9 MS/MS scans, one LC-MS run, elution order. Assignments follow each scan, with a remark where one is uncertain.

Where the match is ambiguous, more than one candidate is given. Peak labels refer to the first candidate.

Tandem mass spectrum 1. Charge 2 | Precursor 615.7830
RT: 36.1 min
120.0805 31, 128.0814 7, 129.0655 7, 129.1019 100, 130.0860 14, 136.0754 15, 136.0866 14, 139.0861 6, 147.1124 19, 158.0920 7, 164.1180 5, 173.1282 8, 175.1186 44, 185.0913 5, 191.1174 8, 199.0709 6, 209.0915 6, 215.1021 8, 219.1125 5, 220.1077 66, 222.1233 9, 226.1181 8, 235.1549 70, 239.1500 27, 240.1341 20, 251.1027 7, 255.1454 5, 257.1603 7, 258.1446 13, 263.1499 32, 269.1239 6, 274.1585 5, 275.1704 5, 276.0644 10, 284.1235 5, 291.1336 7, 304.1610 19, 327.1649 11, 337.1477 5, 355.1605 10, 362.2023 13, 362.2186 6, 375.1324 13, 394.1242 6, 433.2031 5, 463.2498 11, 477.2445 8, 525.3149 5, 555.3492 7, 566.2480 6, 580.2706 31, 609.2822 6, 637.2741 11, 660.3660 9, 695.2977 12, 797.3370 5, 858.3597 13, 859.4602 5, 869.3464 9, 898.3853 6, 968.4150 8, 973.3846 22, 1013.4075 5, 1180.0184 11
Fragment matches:
  147.1124 y1 +K
  275.1704 y2 +Q
  362.2023 y3 +S
  463.2498 y4 +T
  869.3464 y7 +DC[Carbamidomethyl]M
  968.4150 y8 +V
  263.1499 b2 +[Delta:H(2)C(2)]-VH
  362.2186 b3 +V
  477.2445 b4 +D
  637.2741 b5 +C[Carbamidomethyl]
  129.1019 y1-H2O
  130.0860 y1-NH3
  257.1603 y2-H2O
  258.1446 y2-NH3
  235.1549 a2
  609.2822 a5
  375.1324 VDC[Carbamidomethyl] internal
Ranking:
1. [Delta:H(2)C(2)]-VHVDC[Carbamidomethyl]MTSQK (prob. 85%)
Order taken from the database: V1-H2

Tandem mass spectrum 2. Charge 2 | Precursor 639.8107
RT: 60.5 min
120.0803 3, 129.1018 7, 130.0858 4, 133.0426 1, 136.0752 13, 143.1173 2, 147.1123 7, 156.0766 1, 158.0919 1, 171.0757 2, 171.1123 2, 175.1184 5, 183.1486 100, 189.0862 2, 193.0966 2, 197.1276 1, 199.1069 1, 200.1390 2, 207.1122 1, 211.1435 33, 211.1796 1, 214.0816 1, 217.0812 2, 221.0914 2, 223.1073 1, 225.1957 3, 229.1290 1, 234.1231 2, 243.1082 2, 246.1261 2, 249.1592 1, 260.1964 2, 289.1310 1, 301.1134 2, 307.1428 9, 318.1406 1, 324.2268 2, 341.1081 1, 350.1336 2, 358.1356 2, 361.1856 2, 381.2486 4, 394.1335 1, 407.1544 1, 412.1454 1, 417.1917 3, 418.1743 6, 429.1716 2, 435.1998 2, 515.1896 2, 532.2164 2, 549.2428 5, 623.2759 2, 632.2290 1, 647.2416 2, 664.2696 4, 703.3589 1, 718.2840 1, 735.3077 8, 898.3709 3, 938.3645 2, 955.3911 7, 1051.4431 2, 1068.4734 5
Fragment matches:
  147.1123 y1 +K
  307.1428 y2 +C[Carbamidomethyl]
  435.1998 y3 +Q
  549.2428 y4 +N
  664.2696 y5 +D
  735.3077 y6 +A
  898.3709 y7 +Y
  955.3911 y8 +G
  1068.4734 y9 +L
  211.1435 b2 +[Delta:H(2)C(2)]-AL
  324.2268 b3 +L
  381.2486 b4 +G
  129.1018 y1-H2O
  130.0858 y1-NH3
  289.1310 y2-H2O
  417.1917 y3-H2O
  418.1743 y3-NH3
  532.2164 y4-NH3
  647.2416 y5-NH3
  718.2840 y6-NH3
  938.3645 y8-NH3
  1051.4431 y9-NH3
  183.1486 a2
  143.1173 LG-CO internal
  171.1123 LG internal
  193.0966 GY-CO internal
  221.0914 GY internal
  243.1082 NQ internal
  301.1134 ADN internal
  350.1336 YAD internal
  358.1356 DNQ internal
  407.1544 GYAD internal
  429.1716 ADNQ internal
  133.0426 immonium C(cam)
  136.0752 immonium Y
Ranking:
1. [Delta:H(2)C(2)]-ALLGYADNQC[Carbamidomethyl]K (prob. 85%)
Order taken from the database: A1-L2

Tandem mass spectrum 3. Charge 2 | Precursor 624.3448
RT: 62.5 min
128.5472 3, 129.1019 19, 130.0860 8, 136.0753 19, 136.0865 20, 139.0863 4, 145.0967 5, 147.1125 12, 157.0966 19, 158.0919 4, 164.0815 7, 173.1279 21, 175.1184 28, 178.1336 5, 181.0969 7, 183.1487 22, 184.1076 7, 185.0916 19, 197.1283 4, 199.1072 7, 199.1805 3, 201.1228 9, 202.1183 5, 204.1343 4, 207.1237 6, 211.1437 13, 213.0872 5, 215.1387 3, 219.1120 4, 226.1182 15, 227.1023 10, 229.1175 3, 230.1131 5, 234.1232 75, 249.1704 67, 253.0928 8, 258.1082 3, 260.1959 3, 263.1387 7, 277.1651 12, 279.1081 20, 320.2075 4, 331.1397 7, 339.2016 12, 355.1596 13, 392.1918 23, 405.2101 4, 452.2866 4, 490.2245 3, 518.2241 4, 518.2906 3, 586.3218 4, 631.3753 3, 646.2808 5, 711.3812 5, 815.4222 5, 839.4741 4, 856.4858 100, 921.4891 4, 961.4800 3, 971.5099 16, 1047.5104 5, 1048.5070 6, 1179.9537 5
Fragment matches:
  175.1184 y1 +R
  405.2101 y3 +TE
  518.2906 y4 +L
  631.3753 y5 +L
  856.4858 y7 +PQ
  971.5099 y8 +D
  277.1651 b2 +[Delta:H(2)C(2)]-IH
  392.1918 b3 +D
  158.0919 y1-NH3
  249.1704 a2
  339.2016 PQL internal
  452.2866 PQLL internal
Ranking:
1. [Delta:H(2)C(2)]-IHDPQLLTER (prob. 90%)
Order taken from the database: I1-H2, P4-Q5, T8-E9

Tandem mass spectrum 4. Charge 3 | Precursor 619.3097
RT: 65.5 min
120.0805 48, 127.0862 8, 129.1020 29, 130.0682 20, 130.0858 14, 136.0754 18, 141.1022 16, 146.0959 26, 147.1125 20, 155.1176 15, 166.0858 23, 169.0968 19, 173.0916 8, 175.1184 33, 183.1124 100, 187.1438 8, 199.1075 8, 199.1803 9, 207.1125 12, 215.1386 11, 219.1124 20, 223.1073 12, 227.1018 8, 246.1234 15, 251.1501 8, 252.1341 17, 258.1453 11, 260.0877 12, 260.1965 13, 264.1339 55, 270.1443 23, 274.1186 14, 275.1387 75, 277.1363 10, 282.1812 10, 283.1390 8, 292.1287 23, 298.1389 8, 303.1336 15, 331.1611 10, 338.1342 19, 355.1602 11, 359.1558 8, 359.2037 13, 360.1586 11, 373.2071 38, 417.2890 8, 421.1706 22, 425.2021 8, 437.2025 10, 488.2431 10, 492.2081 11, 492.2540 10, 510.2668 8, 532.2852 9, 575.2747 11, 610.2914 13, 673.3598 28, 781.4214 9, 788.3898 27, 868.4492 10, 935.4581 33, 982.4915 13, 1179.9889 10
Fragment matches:
  147.1125 y1 +K
  373.2071 y3 +PE
  510.2668 y4 +H
  781.4214 y7 +ASL
  868.4492 y8 +S
  982.4915 y9 +N
  292.1287 b2 +[Carbamidomethyl]-SF
  421.1706 b3 +E
  492.2081 b4 +A
  129.1020 y1-H2O
  130.0858 y1-NH3
  258.1453 y2-H2O
  130.0682 y2-NH3(2+)
  492.2540 y4-H2O
  274.1186 b2-H2O
  264.1339 a2
  252.1341 PAT-H2O internal
  270.1443 PAT internal
  298.1389 EAP internal
  120.0805 immonium F
Ranking:
1. [Carbamidomethyl]-SFEAPATINSASLHPEK (prob. 75%)

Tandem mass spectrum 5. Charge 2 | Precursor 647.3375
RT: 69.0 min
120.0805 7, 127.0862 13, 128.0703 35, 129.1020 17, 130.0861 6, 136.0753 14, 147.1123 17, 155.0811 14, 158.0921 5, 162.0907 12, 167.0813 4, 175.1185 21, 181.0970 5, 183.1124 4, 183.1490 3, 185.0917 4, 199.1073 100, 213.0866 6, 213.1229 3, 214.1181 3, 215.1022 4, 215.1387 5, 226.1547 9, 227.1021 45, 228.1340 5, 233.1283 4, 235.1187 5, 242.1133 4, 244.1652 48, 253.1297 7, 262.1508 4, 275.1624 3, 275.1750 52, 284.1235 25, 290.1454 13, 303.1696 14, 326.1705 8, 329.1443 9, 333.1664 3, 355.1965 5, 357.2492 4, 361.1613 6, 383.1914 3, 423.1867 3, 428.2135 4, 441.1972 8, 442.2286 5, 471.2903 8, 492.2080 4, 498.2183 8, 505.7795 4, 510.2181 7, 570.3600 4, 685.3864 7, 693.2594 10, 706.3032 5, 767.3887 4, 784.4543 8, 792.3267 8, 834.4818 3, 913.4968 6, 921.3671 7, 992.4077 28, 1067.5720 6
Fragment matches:
  147.1123 y1 +K
  244.1652 y2 +P
  357.2492 y3 +L
  471.2903 y4 +N
  570.3600 y5 +V
  685.3864 y6 +D
  784.4543 y7 +V
  913.4968 y8 +E
  505.7795 y9(2+) +P
  1067.5720 y10 +G
  227.1021 b2 +[Delta:H(2)C(2)]-AE
  284.1235 b3 +G
  510.2181 b5 +PE
  129.1020 y1-H2O
  130.0861 y1-NH3
  226.1547 y2-H2O
  492.2080 b5-H2O
  706.3032 b7-H2O
  199.1073 a2
  127.0862 GP-CO internal
  155.0811 GP internal
  214.1181 VN internal
  215.1022 VD internal
  228.1340 NL internal
  326.1705 PEV internal
  329.1443 DVN internal
  383.1914 GPEV internal
  428.2135 VDVN internal
  441.1972 PEVD internal
  442.2286 DVNL internal
Ranking:
1. [Delta:H(2)C(2)]-AEGPEVDVNLPK (prob. 80%)

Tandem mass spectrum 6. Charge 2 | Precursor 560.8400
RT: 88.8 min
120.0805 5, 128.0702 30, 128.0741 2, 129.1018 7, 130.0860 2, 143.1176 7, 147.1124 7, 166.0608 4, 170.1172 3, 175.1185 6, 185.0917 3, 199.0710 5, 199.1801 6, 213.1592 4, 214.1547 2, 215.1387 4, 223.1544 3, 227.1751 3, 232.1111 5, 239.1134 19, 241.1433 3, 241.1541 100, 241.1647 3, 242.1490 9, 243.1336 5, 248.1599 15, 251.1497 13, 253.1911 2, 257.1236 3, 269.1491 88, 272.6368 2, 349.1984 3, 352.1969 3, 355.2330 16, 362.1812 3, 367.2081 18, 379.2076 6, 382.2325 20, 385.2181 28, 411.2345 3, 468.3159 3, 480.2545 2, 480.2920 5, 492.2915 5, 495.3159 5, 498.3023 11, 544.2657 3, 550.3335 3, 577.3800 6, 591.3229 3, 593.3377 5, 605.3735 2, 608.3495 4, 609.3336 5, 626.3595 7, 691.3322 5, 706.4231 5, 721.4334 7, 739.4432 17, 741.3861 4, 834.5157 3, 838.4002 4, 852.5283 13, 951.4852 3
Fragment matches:
  147.1124 y1 +K
  248.1599 y2 +T
  385.2181 y3 +H
  498.3023 y4 +I
  626.3595 y5 +Q
  739.4432 y6 +L
  852.5283 y7 +I
  269.1491 b2 +[Delta:H(2)C(2)]-LE
  382.2325 b3 +I
  495.3159 b4 +L
  129.1018 y1-H2O
  130.0860 y1-NH3
  367.2081 y3-H2O
  480.2920 y4-H2O
  241.1433 y4-NH3(2+)
  608.3495 y5-H2O
  609.3336 y5-NH3
  721.4334 y6-H2O
  834.5157 y7-H2O
  241.1541 a2
  199.1801 IL-CO internal
  214.1547 LQ-CO internal
  215.1387 EI-CO internal
  223.1544 IH-CO internal
  227.1751 IL internal
  239.1134 HT internal
  242.1490 LQ internal
  243.1336 EI internal
  251.1497 IH internal
  352.1969 IHT internal
  355.2330 ILQ internal
  379.2076 QIH internal
  468.3159 ILQI internal
  480.2545 QIHT internal
  492.2915 LQIH internal
Ranking:
1. [Delta:H(2)C(2)]-LEILQIHTK (prob. 90%)
Order taken from the database: L1-E2

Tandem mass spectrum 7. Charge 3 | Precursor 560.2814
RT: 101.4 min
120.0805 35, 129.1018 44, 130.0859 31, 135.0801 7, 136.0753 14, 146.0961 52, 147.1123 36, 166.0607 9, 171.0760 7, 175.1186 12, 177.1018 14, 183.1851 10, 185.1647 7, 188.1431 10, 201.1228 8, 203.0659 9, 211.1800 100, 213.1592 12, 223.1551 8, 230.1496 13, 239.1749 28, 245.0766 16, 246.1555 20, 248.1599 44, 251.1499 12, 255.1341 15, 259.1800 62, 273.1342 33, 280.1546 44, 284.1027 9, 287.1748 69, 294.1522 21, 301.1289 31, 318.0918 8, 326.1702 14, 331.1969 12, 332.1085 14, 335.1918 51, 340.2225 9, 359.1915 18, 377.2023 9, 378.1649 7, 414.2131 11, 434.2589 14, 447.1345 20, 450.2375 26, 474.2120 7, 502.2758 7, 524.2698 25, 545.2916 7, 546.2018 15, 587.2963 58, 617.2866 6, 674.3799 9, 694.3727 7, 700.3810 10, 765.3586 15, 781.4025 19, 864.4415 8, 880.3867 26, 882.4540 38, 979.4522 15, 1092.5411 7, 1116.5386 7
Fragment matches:
  147.1123 y1 +K
  248.1599 y2 +T
  335.1918 y3 +S
  434.2589 y4 +V
  765.3586 y7 +SDE
  880.3867 y8 +D
  979.4522 y9 +V
  1092.5411 y10 +I
  287.1748 b2 +[Delta:H(2)C(2)]-LF
  450.2375 b3 +Y
  587.2963 b4 +H
  294.1522 b4(2+)
  700.3810 b5 +I
  1116.5386 b9
  129.1018 y1-H2O
  130.0859 y1-NH3
  230.1496 y2-H2O
  545.2916 y5-H2O
  259.1800 a2
  185.1647 IV-CO internal
  203.0659 DS internal
  213.1592 IV internal
  223.1551 HI-CO internal
  245.0766 DE internal
  251.1499 HI internal
  273.1342 YH-CO internal
  301.1289 YH internal
  318.0918 DSD internal
  332.1085 SDE internal
  414.2131 YHI internal
  447.1345 DSDE internal
  120.0805 immonium F
  136.0753 immonium Y
Ranking:
1. [Delta:H(2)C(2)]-LFYHIVDSDEVSTK (prob. 90%)
Order taken from the database: L1-F2, S8-D9

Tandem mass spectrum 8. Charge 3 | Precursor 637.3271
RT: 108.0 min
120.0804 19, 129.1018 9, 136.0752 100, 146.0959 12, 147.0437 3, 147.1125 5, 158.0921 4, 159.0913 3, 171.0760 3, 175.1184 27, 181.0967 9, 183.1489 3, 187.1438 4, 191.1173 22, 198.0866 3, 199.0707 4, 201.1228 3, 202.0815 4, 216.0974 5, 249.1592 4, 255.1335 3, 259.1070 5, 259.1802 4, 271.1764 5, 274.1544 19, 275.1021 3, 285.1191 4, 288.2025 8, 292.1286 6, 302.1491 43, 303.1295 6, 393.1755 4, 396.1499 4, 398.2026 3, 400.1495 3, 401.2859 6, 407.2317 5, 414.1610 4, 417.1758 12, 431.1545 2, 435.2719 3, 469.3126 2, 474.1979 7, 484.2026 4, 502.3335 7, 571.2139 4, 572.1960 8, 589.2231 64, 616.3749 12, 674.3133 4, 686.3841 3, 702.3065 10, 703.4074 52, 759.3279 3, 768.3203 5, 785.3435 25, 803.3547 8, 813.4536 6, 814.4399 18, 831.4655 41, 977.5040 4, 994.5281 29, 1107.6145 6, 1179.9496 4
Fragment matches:
  175.1184 y1 +R
  288.2025 y2 +L
  401.2859 y3 +I
  502.3335 y4 +T
  616.3749 y5 +N
  703.4074 y6 +S
  831.4655 y7 +Q
  994.5281 y8 +Y
  1107.6145 y9 +L
  302.1491 b2 +[Delta:H(2)C(2)]-FQ
  417.1758 b3 +D
  474.1979 b4 +G
  589.2231 b5 +D
  702.3065 b6 +L
  803.3547 b7 +T
  158.0921 y1-NH3
  271.1764 y2-NH3
  686.3841 y6-NH3
  813.4536 y7-H2O
  814.4399 y7-NH3
  407.2317 y7-H2O(2+)
  977.5040 y8-NH3
  285.1191 b2-NH3
  400.1495 b3-NH3
  571.2139 b5-H2O
  572.1960 b5-NH3
  785.3435 b7-H2O
  146.0959 a1
  274.1544 a2
  674.3133 a6
  198.0866 QS-H2O internal
  202.0815 SN internal
  216.0974 QS internal
  292.1286 YQ internal
  303.1295 SNT internal
  120.0804 immonium F
  136.0752 immonium Y
Ranking:
1. [Delta:H(2)C(2)]-FQDGDLTLYQSNTILR (prob. 80%)

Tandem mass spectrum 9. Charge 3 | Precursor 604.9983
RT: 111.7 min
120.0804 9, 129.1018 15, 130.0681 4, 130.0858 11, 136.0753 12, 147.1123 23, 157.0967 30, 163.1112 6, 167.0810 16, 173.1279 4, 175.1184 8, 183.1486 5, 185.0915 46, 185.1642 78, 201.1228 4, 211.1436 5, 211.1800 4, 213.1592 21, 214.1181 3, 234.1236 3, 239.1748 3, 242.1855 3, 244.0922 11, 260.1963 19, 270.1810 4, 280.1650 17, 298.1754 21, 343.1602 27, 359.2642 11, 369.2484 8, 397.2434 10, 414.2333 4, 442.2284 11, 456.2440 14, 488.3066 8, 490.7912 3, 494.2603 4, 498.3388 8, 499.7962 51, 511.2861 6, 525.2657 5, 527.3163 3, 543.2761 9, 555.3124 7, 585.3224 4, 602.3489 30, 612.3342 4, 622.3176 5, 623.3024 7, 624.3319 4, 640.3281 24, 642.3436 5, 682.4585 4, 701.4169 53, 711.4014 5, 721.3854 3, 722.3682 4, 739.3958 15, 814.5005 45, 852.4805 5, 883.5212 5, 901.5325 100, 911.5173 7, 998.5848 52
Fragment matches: no ion series assigned
Ranking: unassigned

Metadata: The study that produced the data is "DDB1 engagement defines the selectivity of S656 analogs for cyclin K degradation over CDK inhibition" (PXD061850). The biological material was derived from Homo sapiens. Sample conditions: strain: OCI-AML5; material: cells. Enzyme: trypsin. Fragmentation was carried out by HCD, with Q Exactive HF as the instrument.